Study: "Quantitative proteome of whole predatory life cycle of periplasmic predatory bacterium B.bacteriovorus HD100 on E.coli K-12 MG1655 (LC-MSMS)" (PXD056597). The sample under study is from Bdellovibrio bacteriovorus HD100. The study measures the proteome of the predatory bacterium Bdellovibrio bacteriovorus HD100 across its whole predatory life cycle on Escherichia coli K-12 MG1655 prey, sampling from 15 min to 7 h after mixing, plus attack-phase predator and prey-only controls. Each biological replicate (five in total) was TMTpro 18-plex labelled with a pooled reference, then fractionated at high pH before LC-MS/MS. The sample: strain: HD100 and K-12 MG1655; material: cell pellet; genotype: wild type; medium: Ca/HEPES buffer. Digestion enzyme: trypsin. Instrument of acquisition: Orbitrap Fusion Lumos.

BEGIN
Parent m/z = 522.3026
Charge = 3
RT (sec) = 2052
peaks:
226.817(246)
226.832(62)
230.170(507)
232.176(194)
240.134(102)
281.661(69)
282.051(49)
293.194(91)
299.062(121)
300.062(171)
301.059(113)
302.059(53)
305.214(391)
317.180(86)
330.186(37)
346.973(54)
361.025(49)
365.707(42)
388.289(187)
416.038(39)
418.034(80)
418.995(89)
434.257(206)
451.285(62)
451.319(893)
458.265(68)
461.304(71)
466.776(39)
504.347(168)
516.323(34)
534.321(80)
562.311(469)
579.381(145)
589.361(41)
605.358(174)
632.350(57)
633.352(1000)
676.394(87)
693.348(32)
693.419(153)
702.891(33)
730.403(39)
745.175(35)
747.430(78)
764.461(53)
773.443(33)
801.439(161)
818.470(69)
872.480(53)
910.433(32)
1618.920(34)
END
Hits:
1. (+304.21)-EQAPAANQK(+304.21): near certain, 99%
Modified residues: a TMTpro tag on the N-terminus and a TMTpro tag on K9
Monoisotopic mass: 1563.8866 Da
Precursor mass error: -0.4 ppm
Intensity explained: 59%
Bonds covered: 8 of 8
Species: Bdellovibrio bacteriovorus
Precursor neutral mass: 1563.886 Da
Order not shown by the fragments: none
Peaks accounted for: y1 at 451.32, y2 at 579.38, y3 at 693.42, y4 at 764.46, y6 2+ at 466.78, b1 at 434.26, b2 at 562.31, b3 at 633.35, b4 at 730.40, b5 at 801.44, b6 at 872.48, y3-NH3 at 676.39, y4-NH3 at 747.43, y5-NH3 at 818.47, y6-NH3 2+ at 458.27, a2 at 534.32, a3 at 605.36, a5 at 773.44, int(APA) at 240.13, tag ion at 305.21